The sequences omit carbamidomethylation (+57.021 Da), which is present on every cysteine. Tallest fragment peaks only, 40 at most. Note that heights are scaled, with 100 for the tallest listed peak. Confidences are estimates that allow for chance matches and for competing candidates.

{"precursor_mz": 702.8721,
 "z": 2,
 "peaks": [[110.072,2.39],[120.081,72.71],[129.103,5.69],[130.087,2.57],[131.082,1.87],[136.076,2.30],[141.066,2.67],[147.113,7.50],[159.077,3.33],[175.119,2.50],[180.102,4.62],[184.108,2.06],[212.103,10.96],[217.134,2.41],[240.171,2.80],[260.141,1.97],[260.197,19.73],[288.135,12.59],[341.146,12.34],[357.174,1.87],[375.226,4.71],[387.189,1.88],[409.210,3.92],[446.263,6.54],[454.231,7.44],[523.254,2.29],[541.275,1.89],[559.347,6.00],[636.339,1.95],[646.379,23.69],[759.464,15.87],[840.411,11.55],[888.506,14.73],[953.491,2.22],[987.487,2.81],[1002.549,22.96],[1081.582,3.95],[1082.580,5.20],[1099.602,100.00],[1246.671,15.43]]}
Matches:
1) GTFPNELSLADLK (0.99)
Modifications: none | Molecular formula: C63H101N15O21 | Error: +0.0 ppm | Share of listed intensity explained: 89% | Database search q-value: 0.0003 | Protein: Phosphoglucosamine mutase (glmM, A0A7H8UCL2) | Residues: 164-176 | Organism: Enterobacter cloacae
Marked peaks: 1099.60 is y10 | 120.08 is Imm-F | 646.38 is y6 | 1002.55 is y9 | 260.20 is y2 | 759.46 is y7 | 1246.67 is y11 | 888.51 is y8 | 288.14 is b3-18 | 341.15 is internal PNE | 212.10 is internal PN | 147.11 is y1 | 454.23 is internal PNEL | 446.26 is y4 | 559.35 is y5 | 129.10 is y1-18 | 1082.58 is y10-17 | 375.23 is y3 | 1081.58 is y10-18 | 159.08 is b2 | 141.07 is b2-18 | 130.09 is y1-17 | 184.11 is internal PN-28 | 387.19 is internal SLAD | 131.08 is a2

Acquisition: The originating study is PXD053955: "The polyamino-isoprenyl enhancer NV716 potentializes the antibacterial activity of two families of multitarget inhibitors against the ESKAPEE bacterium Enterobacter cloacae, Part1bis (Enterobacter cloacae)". The sample material stems from Enterobacter cloacae. Protease used: trypsin. The mass spectrometer was Q Exactive Plus. Charge deconvolution was applied to those fragments whose charge was readable.